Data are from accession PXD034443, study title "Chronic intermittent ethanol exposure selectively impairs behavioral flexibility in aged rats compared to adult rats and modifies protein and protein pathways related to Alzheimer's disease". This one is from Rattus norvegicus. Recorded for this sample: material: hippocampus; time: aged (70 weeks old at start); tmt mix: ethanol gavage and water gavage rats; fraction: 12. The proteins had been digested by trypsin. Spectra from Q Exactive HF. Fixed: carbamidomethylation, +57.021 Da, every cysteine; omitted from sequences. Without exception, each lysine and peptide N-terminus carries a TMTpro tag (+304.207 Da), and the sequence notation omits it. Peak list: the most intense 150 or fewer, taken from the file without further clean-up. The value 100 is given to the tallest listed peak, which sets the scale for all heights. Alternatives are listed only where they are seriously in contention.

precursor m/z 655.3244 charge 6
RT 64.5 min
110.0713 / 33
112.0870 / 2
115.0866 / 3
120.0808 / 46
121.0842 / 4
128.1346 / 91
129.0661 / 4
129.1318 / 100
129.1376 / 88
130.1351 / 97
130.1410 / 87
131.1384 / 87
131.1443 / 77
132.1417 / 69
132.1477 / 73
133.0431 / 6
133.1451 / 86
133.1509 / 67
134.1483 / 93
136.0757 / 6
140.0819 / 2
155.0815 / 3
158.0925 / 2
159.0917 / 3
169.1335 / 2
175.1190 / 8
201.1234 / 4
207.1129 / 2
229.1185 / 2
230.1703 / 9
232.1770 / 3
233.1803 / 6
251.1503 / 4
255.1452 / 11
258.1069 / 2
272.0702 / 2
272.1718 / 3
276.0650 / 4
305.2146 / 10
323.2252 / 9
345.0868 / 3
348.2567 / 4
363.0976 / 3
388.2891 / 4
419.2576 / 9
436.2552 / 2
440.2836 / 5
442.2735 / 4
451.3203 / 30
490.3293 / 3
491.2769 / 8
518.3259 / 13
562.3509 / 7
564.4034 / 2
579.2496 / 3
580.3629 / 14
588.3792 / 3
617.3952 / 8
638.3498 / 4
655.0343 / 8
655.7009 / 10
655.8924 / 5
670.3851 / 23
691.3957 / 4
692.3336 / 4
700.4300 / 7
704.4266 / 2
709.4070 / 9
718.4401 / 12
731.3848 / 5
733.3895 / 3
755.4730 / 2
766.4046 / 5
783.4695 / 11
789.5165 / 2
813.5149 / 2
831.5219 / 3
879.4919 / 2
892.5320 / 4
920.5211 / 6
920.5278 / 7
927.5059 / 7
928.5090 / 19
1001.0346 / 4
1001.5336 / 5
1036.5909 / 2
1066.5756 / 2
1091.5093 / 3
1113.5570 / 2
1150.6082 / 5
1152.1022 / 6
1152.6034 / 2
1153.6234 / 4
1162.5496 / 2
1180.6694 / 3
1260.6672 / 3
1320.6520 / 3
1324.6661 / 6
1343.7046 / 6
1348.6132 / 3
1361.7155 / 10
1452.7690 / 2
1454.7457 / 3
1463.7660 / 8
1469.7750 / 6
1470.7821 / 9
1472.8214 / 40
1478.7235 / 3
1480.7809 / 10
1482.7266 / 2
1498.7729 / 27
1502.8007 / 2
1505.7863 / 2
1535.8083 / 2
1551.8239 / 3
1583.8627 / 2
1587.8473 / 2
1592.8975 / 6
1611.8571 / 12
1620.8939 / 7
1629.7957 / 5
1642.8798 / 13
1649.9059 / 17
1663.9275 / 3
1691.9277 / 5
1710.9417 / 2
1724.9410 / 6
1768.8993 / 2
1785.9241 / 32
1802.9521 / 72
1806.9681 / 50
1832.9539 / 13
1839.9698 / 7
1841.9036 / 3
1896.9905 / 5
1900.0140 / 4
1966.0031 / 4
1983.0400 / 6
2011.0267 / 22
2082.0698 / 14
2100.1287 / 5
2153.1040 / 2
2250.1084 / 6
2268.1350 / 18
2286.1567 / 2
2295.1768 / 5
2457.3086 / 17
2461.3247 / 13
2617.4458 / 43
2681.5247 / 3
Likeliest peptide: HIDIHPENTHILDGNAADLQAECDSFEEK
P(correct): 99%
Competing matches: nothing close
Mods: only the fixed ones
Calculated monoisotopic mass: 3925.9038 Da
Bonds covered: 18 of 28
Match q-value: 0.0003
Identified fragments: 451.32 -> y1; 580.36 -> y2; 709.41 -> y3; 1162.55 -> y28^3; 442.27 -> b1; 670.39 -> b3; 783.47 -> b4; 920.53 -> b5; 1260.67 -> b8; 1361.72 -> b9; 1498.77 -> b10; 1611.86 -> b11; 1724.94 -> b12; 1839.97 -> b13; 1896.99 -> b14; 2011.03 -> b15; 2082.07 -> b16; 2153.10 -> b17; 2268.14 -> b18; 562.35 -> y2-18; 691.40 -> y3-18; 1343.70 -> b9-18; 2250.11 -> b18-18; 755.47 -> a4; 892.53 -> a5; 1470.78 -> a10; 1583.86 -> a11; 1983.04 -> a15; 258.11 -> int AAD; 345.09 -> int CDS-18; 363.10 -> int CDS; 579.25 -> int PENTH; 692.33 -> int PENTHI; 110.07 -> imm(H); 120.08 -> imm(F); 133.04 -> imm(C(cam)); 305.21 -> cleaved tag; 128.13 -> reporter; 129.13 -> reporter; 129.14 -> reporter; 130.14 -> reporter; 130.14 -> reporter; 131.14 -> reporter; 131.14 -> reporter; 132.14 -> reporter; 132.15 -> reporter; 133.15 -> reporter; 133.15 -> reporter; 134.15 -> reporter; 121.08 -> imm(F)+i
Probable second peptide in the scan: ADFQLRPVPSGFAPR [z=3] - 175.12 -> y1; 272.17 -> y2; 491.28 -> b2; 638.35 -> b3; 731.38 -> y7; 766.40 -> b4; 879.49 -> b5; 927.51 -> y9; 1472.82 -> b11